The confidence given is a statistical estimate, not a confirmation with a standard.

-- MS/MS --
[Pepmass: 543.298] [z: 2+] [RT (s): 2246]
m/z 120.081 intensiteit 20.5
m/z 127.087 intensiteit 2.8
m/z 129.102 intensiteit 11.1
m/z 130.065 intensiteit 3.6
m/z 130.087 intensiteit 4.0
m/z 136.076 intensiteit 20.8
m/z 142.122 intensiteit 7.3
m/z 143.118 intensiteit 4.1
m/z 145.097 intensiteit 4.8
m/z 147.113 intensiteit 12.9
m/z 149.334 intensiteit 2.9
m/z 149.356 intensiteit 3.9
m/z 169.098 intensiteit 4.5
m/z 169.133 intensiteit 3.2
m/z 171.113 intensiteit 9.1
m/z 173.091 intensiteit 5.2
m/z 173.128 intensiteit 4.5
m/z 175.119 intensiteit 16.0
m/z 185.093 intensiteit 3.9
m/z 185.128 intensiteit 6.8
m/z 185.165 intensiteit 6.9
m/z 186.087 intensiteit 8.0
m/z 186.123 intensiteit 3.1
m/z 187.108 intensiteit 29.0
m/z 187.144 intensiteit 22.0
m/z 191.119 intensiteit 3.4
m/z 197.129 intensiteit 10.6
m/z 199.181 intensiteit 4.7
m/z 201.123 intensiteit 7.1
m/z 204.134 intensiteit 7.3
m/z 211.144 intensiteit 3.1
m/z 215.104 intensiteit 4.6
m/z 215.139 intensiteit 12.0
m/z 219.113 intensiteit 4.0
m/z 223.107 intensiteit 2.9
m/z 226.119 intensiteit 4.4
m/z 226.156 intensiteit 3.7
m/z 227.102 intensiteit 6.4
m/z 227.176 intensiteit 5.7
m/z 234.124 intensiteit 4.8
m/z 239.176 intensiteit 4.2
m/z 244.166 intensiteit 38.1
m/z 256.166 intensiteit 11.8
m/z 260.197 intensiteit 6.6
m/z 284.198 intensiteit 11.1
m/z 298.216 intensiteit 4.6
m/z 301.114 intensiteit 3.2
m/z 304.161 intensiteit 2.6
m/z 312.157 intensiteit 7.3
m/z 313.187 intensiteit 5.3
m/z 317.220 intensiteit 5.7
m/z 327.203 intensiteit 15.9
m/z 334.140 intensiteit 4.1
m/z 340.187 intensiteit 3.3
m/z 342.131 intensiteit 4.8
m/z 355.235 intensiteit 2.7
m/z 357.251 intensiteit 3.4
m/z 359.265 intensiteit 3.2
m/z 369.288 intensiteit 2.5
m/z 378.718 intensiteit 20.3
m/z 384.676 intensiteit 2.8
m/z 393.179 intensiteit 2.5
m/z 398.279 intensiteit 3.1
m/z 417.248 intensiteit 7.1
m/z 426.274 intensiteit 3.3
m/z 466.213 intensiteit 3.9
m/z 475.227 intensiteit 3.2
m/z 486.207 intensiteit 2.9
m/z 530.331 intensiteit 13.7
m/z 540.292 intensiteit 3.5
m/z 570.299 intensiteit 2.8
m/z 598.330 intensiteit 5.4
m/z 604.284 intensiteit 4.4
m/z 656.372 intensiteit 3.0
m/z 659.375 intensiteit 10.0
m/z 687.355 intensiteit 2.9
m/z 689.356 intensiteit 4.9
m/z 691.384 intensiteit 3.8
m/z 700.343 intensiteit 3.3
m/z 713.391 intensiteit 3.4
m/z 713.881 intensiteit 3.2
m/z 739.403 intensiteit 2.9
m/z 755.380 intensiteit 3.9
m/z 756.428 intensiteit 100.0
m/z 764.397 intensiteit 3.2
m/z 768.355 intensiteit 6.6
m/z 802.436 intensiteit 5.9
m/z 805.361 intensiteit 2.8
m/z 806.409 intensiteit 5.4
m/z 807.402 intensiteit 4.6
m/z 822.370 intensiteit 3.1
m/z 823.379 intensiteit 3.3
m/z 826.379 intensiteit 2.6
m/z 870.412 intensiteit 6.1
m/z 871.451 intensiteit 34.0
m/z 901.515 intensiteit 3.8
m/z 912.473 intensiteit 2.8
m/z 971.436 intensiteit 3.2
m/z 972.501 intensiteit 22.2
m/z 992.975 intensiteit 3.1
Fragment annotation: 756.428 (y6) | 871.451 (y7) | 972.501 (y8) | 187.144 (a2) | 378.718 (y6²⁺) | 175.119 (y1) | 530.331 (y4) | 215.139 (b2) | 197.129 (b2-H2O) | 659.375 (y5) | 312.157 (b3-H2O) | 417.248 (y3) | 342.131 (internal DPE) | 340.187 (internal PEI) | 739.403 (y6-NH3) | 304.161 (y2)
Sequences that fit:
- ITDPEIIER (very strong, 99%)
Molecular formula: C47H80N12O17; Calculated monoisotopic mass: 1084.5764 Da; Explained intensity: 37%; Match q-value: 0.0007

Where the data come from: Proteins were cut into peptides with trypsin. The peptides were measured on Orbitrap Fusion Lumos.